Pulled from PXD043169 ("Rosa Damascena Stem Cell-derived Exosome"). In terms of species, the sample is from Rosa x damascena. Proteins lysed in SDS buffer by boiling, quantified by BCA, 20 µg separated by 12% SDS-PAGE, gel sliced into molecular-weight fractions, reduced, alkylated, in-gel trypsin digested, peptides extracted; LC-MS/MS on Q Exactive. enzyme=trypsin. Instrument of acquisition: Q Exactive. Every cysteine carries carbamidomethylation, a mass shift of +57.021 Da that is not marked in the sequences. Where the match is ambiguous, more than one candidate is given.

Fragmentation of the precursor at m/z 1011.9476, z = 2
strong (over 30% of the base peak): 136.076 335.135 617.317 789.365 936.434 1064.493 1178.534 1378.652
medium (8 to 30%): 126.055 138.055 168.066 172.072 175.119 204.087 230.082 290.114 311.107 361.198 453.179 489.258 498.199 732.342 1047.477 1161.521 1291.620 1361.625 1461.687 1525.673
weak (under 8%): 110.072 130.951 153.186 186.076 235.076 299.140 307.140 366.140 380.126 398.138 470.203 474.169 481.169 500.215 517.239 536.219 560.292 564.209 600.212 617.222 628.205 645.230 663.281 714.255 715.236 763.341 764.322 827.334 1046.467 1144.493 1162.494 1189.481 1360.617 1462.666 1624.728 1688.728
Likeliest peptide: GNYYM[Oxidation]SINQFGDGAQWR
Confidence: 99%
Modifications: oxidation on M5; Elemental formula: C89H123N25O28S; Mass error: +5.7 ppm; Explained intensity: 77%; Bonds covered: 15 of 16; Order not shown by the fragments: G1-N2
Peak annotations:
| m/z | ion |
|---|---|
| 136.076 | immonium Y |
| 172.072 | b2 |
| 175.119 | y1 |
| 235.076 | int. M[Oxidation]S |
| 307.140 | a3 |
| 311.107 | int. YM[Oxidation] |
| 335.135 | b3 |
| 361.198 | y2 |
| 380.126 | int. YM[Oxidation]S-H2O |
| 398.138 | int. YM[Oxidation]S |
| 470.203 | a4 |
| 474.169 | int. YYM[Oxidation] |
| 481.169 | b4-NH3 |
| 489.258 | y3 |
| 498.199 | b4 |
| 560.292 | y4 |
| 617.317 | y5 |
| 628.205 | b5-NH3 |
| 645.230 | b5 |
| 714.255 | b6-H2O |
| 715.236 | b6-NH3 |
| 732.342 | y6 |
| 763.341 | y13^2+ |
| 789.365 | y7 |
| 827.334 | b7-H2O |
| 936.434 | y8 |
| 1064.493 | y9 |
| 1178.534 | y10 |
| 1291.620 | y11 |
| 1361.625 | y12-NH3 |
| 1378.652 | y12 |
| 1461.687 | y13-CH4SO |
| 1525.673 | y13 |